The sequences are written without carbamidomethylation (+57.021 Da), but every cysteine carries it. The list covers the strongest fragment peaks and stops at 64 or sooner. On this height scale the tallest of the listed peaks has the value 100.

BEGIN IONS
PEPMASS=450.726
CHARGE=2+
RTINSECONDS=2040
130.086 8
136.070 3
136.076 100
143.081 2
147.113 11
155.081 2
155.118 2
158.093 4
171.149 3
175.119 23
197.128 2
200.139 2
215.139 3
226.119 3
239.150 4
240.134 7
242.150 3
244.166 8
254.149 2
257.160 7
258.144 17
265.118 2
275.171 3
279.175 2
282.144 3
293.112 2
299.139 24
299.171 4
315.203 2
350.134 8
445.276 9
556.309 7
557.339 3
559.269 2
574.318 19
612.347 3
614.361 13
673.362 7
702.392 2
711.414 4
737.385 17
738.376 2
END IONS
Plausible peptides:
1) YYEGLQK [0.98]
Chemical formula: C42H61N9O13; Cleavages seen: 5 of 6; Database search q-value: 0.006; Observed mass: 899.437 Da
Explained peaks:
* 147.113 = y_1+
* 275.171 = y_2+
* 445.276 = y_4+
* 574.318 = y_5+
* 737.385 = y_6+
* 130.086 = y_1-NH3+
* 257.160 = y_2-H2O+
* 258.144 = y_2-NH3+
* 556.309 = y_5-H2O+
* 299.139 = a_2+
* 242.150 = int. LQ
* 265.118 = int. YE-CO
* 293.112 = int. YE
* 299.171 = int. GLQ
* 350.134 = int. YEG
* 136.076 = Imm-Y

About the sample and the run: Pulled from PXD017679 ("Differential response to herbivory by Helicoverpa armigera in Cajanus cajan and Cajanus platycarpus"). Taxon: Cajanus cajan. Protein digestion was performed with trypsin. The data come from Q Exactive HF.